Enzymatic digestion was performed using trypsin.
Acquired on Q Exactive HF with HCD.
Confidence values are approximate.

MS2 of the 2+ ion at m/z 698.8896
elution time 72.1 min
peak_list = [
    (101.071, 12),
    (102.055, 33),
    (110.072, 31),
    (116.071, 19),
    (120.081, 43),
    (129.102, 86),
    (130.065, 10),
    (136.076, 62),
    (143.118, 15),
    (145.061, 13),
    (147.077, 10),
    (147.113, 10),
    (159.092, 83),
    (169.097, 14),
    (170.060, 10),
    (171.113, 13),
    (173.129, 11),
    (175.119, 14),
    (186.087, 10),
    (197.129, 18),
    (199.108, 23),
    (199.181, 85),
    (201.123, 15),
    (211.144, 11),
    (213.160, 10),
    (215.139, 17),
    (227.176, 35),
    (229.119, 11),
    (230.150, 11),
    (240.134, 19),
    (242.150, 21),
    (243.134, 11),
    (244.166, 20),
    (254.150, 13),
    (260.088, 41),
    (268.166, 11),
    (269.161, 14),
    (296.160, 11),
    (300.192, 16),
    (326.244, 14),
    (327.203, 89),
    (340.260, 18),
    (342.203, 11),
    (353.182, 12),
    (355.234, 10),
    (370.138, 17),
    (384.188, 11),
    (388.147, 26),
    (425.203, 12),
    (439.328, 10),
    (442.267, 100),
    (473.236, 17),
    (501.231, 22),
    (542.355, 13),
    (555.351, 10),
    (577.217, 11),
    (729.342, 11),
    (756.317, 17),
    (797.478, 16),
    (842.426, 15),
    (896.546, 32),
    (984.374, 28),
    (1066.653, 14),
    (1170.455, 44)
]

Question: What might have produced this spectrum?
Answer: SGDAGIVELIPTKP - 99%

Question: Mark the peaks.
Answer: y4 442.267, y3-H2O 327.203, b3 260.088, imm(E) 102.055, y8 896.546, b5 388.147, b6 501.231, internal-AGI 242.150, y2 244.166, y1 116.071, a6 473.236, b5-H2O 370.138, y7 797.478, b9 842.426, y10 1066.653, b2 145.061, internal-IVE 342.203, b8 729.342, y5 555.351

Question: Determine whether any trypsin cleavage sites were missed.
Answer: None present.

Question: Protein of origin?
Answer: Elongation factor 1-alpha (eef-1A.1, P53013), residues 396 to 409.

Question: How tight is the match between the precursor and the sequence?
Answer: Using the theoretical m/z of 698.8877, one obtains an error of +2.6 ppm.

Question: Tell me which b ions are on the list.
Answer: b2, b3, b5, b6, b8 and b9.